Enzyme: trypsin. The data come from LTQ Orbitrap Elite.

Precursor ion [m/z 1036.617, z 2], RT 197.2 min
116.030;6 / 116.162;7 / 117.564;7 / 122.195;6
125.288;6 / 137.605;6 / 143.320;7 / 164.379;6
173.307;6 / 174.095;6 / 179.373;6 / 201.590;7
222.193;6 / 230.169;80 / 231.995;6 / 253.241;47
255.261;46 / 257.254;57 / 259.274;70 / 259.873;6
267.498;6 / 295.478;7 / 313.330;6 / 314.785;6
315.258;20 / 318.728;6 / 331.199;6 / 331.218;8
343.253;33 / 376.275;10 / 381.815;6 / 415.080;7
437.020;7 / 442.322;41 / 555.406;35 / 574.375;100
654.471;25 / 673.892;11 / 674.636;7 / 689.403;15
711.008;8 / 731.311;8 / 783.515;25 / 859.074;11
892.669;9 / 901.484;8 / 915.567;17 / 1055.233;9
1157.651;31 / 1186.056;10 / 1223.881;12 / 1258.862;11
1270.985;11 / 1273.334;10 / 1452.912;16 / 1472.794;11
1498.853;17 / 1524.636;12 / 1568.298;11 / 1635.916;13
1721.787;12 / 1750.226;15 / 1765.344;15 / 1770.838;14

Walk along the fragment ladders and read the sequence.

The precursor's neutral mass is 2071.219 Da, given m/z 1036.617 and charge 2+.

The y ladder begins at 19.018 (water plus a proton) and is read from the C-terminus:
y1 376.275: +357.257 = K(+229.16)
y3 574.375: +198.100 = possibly P + T
y4 689.403: +115.028 = D
y6 915.567: +226.164 = tentatively L/I + L/I
MH+ minus the last y ion: 1156.66 = an open gap

b series, read from the N-terminus, beginning at a proton (1.007):
b1 343.253: +342.246 = L/I with the terminal +229.16
b2 442.322: +99.069 = V
b3 555.406: +113.084 = L/I
b4 654.471: +99.065 = V
b5 783.515: +129.044 = E
b ion 1157.651: +374.136 = an open gap
b ion 1498.853: +341.202 = an open gap
How far from the last b ion to MH+ minus water? 555.36 = an open gap

That gives [TMT6plex]-LVLVE<gap 374.136><gap 226.164>D<gap 198.100>K[TMT6plex]; these steps do not settle the rest. I and L are not distinguished.

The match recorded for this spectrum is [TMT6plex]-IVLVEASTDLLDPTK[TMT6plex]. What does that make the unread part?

ASTD accounts for the 374.136 gap (calc. 374.144).
LL accounts for the 226.164 gap (calc. 226.168).
PT accounts for the 198.100 gap (calc. 198.100).
Total: 2071.218 Da calculated, 2071.219 Da from the precursor.

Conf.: 99%
Identified fragments: cleaved tag (230.169), a1+ (315.258), b1+ (343.253), y1+ (376.275), b2+ (442.322), b3+ (555.406), y3+ (574.375), b4+ (654.471), y4+ (689.403), b5+ (783.515), y6+ (915.567), b9+ (1157.651), b12+ (1498.853)